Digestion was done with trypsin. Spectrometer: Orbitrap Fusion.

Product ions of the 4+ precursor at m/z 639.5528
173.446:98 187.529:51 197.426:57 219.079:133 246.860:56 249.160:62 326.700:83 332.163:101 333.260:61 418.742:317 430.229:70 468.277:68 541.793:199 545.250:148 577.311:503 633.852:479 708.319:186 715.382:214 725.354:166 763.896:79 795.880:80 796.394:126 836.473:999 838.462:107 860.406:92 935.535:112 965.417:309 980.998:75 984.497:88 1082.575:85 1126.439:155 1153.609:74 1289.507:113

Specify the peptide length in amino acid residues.
Residues: 22.

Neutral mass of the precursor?
From (m/z − 1.00728) × 4 we get 2554.182 Da.

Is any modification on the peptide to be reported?
Yes, carboxymethylation on C9 and oxidation on M13.

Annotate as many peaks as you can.
326.700 y6++ | 836.473 y8+ +PS | 418.742 y8++ | 935.535 y9+ +V | 468.277 y9++ | 1082.575 y10+ +M[Oxidation] | 541.793 y10++ | 1153.609 y11+ +A | 577.311 y11++ | 633.852 y12++ +L | 715.382 y13++ +Y | 795.880 y14++ +C[Carboxymethyl] | 860.406 y15++ +E | 430.229 b4+ | 545.250 b5+ +D | 708.319 b6+ +Y | 965.417 b8+ +QE | 1126.439 b9+ +C[Carboxymethyl] | 1289.507 b10+ +Y | 763.896 y14-CH4SO++ | 219.079 int AM[Oxidation] | 332.163 int LAM[Oxidation]

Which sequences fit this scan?
KSVDDYQEC[Carboxymethyl]YLAM[Oxidation]VPSHAVVAR [0.99]

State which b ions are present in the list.
b4, b5, b6, b8, b9 and b10.